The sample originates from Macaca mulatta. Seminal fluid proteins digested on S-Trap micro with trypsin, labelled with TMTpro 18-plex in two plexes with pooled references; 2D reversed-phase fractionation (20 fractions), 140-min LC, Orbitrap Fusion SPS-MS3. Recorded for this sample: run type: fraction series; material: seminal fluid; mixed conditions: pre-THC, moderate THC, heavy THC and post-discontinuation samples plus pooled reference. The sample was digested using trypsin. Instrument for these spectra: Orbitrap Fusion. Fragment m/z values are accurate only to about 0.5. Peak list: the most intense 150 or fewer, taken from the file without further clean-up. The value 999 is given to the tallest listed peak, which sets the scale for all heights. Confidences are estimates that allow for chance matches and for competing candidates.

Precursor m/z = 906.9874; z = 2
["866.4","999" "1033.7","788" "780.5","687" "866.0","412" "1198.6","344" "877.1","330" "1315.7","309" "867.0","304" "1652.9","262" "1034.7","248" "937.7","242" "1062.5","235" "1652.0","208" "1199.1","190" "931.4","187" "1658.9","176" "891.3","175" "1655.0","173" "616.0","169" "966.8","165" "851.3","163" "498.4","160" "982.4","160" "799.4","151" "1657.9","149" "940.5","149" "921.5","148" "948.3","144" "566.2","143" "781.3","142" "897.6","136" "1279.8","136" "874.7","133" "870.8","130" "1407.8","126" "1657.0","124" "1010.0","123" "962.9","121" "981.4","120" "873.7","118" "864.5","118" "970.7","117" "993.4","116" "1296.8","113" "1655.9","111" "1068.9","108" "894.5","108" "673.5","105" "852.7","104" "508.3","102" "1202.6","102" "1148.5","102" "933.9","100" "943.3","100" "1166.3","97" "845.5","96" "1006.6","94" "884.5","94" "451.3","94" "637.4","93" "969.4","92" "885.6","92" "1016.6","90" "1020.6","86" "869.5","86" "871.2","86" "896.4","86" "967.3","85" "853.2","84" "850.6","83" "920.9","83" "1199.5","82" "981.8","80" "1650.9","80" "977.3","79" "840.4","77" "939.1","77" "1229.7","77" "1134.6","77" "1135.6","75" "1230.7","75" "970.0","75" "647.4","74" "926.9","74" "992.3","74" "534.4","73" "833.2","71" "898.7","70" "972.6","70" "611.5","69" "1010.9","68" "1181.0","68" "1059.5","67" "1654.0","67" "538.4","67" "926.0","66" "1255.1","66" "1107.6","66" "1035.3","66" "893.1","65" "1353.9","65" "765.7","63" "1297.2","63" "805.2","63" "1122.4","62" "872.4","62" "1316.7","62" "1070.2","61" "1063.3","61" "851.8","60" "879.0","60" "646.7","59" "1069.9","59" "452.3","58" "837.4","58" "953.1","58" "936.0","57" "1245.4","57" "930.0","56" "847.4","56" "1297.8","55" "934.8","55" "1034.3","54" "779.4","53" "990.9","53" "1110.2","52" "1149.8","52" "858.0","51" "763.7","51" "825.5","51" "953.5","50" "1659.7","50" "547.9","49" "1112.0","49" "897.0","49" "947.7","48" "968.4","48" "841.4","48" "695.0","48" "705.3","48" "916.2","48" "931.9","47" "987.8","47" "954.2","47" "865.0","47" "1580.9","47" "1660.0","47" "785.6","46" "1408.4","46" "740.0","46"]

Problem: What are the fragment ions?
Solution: 498.4 y(4), 611.5 y(5) +L, 845.5 y(7) +SF, 1033.7 y(9) +GM, 1279.8 y(11) +MD, 1407.8 y(12) +Q, 534.4 b(2) +(+304.21)-TQ, 780.5 b(4) +MD, 837.4 b(5) +G, 1202.6 b(8) +MSF, 1315.7 b(9) +L, 1016.6 y(9)-NH3, 647.4 b(3)-H2O, 637.4 a(3), 781.3 b(4) 13C, 1316.7 b(9) 13C

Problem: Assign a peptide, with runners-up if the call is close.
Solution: (+304.21)-TQMDGMSFLPILR
Est. probability: 99%
Runners-up: none in contention

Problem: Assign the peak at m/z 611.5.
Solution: m/z 611.5, ion y(5), the last 5 residues (LPILR), charge 1+.